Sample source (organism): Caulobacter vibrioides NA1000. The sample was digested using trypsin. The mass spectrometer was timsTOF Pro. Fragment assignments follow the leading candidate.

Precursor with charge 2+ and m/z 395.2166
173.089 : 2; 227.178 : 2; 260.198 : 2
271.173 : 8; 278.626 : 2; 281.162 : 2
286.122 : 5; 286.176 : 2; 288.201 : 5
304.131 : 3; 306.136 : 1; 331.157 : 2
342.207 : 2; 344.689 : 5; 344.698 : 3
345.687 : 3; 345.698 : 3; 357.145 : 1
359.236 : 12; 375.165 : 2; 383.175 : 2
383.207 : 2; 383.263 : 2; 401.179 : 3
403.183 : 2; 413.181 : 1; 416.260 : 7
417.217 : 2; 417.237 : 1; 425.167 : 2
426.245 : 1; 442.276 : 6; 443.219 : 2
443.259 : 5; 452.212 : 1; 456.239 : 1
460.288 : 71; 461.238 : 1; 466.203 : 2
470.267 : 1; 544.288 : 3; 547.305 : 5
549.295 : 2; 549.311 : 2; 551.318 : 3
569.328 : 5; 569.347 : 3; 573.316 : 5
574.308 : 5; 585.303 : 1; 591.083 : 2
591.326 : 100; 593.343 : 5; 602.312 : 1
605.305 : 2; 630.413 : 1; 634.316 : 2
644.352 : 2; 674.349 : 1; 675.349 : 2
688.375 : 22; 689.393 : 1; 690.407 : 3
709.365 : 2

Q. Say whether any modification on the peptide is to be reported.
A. Negative.

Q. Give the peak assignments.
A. 591.326 y5, 460.288 y4, 688.375 y6, 359.236 y3, 271.173 y2-NH3, 442.276 y4-H2O, 443.259 y4-NH3, 574.308 y5-NH3, 286.122 internal-MTA-H2O, 288.201 y2, 573.316 y5-H2O, 344.698 y6++, 304.131 internal-MTA, 286.176 internal-TAI, 417.217 internal-MTAI, 173.089 internal-TA, 413.181 b4-H2O

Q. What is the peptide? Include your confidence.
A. TPMTAIR (prob. 0.99)

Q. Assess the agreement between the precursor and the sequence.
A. Calculation gives m/z 395.2180, hence an error of -3.6 ppm.

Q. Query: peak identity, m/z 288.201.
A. The ion y2 gives the peak at m/z 288.201; it corresponds to the last 2 residues (IR), charge 1+.